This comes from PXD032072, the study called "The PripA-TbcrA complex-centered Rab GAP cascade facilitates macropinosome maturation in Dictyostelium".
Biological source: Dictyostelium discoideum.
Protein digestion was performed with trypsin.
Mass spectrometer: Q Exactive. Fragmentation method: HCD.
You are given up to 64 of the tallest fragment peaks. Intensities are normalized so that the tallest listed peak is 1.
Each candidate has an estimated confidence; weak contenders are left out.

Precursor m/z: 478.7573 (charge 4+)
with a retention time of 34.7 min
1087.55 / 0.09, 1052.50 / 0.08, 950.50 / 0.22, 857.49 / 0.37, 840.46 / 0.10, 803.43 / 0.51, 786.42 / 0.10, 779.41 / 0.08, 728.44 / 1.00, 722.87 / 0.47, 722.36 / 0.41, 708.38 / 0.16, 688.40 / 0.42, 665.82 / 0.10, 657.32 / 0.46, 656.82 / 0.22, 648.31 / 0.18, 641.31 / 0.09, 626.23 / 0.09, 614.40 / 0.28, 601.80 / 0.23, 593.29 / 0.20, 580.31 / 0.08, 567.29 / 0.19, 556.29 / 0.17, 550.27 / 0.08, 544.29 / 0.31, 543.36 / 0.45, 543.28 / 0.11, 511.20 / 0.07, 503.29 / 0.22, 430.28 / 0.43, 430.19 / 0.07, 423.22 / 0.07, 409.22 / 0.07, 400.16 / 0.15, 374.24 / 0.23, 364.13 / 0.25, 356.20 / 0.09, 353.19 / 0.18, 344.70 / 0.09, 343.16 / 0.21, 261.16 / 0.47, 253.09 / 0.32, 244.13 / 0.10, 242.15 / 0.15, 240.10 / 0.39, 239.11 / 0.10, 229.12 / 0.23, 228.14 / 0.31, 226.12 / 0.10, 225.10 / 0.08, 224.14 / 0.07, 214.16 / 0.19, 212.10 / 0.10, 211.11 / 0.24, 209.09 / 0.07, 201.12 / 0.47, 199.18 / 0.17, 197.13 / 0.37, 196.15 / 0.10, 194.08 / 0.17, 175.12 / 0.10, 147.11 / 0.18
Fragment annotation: 147.11 y1; 261.16 y2; 374.24 y3; 503.29 y4; 688.40 y6; 344.70 y6^2; 803.43 y7; 950.50 y8; 1087.55 y9; 544.29 y9^2; 601.80 y10^2; 665.82 y11^2; 722.36 y12^2; 228.14 b2; 356.20 b3; 641.31 b11^2; 244.13 y2-17; 656.82 y11-18^2; 657.32 y11-17^2; 211.11 b2-17; 400.16 internal-DHF; 430.19 internal-N(+0.98)GKE; 722.87 y12^2 iso1
Potential peptides: {"VQQLLQDHFN(+0.98)GKELNK": "99%"}
Elemental formula: C84H134N24O27; Mass error: +7.9 ppm; Intensity explained: 41%; Measured neutral mass: 1911.000 Da; Residues whose order the peaks leave open: V1-Q2